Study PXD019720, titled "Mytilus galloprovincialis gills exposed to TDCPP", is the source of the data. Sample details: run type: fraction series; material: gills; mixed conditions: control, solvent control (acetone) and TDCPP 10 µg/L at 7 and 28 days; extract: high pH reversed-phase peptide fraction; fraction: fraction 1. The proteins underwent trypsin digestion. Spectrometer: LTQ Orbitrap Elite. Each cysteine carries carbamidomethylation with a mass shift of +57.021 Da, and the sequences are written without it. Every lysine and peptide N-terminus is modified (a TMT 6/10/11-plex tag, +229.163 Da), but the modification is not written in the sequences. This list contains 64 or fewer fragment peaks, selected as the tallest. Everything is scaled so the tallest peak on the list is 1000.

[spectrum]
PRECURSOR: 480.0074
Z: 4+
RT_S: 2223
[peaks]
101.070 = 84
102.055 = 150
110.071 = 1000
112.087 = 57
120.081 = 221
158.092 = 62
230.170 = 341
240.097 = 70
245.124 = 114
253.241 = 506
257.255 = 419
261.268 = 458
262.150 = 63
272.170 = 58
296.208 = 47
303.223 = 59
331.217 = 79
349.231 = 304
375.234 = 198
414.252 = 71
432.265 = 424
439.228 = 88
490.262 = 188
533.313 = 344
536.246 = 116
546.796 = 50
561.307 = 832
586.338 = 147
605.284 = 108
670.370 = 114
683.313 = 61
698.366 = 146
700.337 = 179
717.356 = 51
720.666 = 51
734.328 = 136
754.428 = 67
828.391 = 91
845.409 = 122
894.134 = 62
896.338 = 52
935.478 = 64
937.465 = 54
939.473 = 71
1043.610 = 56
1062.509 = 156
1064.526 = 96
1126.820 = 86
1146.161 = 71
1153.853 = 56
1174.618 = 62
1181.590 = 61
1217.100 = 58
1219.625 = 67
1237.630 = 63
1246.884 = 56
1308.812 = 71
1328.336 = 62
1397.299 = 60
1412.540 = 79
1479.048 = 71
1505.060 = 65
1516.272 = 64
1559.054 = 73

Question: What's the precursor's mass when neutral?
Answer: Subtract 1.00728 from the m/z and multiply the result by 4: 1916.000 Da.

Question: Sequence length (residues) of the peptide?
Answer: Peptide length = 12 residues.

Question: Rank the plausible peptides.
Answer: TTEHQKEDDLSR
Est. probability: 99%
Other possibilities: none in contention

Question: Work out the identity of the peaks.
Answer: 262.150 -> y2 | 375.234 -> y3 | 490.262 -> y4 | 605.284 -> y5 | 734.328 -> y6 | 331.217 -> b1 | 432.265 -> b2 | 561.307 -> b3 | 698.366 -> b4 | 158.092 -> y1-17 | 245.124 -> y2-17 | 414.252 -> b2-18 | 303.223 -> a1 | 533.313 -> a3 | 670.370 -> a4 | 717.356 -> int(KEDD) | 101.070 -> immonium Q | 102.055 -> immonium E | 110.071 -> immonium H | 112.087 -> immonium R-17 | 230.170 -> intact tag

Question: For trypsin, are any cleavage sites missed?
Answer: The count is 1, after K6.

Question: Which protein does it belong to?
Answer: Charged multivesicular body protein 1 (MGAL_10B039474, A0A8B6G3E3), residues 180 to 191.

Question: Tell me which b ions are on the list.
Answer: b1, b2, b3 and b4.

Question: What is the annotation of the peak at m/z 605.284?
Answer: The ion at m/z 605.284 is y5, corresponding to the last 5 residues (DDLSR), charge 1+.